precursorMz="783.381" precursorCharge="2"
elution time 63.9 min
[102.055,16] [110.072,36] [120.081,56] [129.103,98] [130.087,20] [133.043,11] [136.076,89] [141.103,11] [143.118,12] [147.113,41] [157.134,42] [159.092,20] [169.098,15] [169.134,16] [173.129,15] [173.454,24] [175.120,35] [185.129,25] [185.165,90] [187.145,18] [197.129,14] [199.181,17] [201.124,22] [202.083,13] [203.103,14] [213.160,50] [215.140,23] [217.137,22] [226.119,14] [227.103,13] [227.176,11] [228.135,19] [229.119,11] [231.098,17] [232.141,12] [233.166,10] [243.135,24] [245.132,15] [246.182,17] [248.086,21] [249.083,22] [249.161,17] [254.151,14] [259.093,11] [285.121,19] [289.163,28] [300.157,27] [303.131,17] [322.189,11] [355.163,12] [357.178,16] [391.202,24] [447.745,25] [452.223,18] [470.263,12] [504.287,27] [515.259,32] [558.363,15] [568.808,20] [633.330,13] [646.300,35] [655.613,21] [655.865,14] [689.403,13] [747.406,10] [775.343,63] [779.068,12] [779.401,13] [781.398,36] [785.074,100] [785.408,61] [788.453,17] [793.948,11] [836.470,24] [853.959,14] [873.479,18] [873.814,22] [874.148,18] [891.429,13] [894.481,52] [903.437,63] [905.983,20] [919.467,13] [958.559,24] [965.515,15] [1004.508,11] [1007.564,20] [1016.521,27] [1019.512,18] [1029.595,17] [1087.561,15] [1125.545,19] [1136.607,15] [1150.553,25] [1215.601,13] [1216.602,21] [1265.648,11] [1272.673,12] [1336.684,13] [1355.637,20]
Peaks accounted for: y1 at 175.120 | y2 at 232.141 | y8 at 1019.512 | y9 at 1150.553 | b2 at 202.083 | b3 at 303.131 | b3-H2O at 285.121 | imm(C(cam)) at 133.043 | imm(W) at 159.092
First choice: SNTIMTC[+57.0215]NWLLGR [good]
Formula: C66H108N20O20S2
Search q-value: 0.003
Precursor neutral mass: 1564.747 Da

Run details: Sample conditions: organism: mouse cecal microbiota; treatment: 100% U-13C glucose labelling; medium: deoxygenated M9 medium with 0.3 g/L sodium thioglycolate; setting: anaerobic incubation. For digestion, trypsin was used. Instrument = Orbitrap Fusion Lumos; fragmentation = HCD.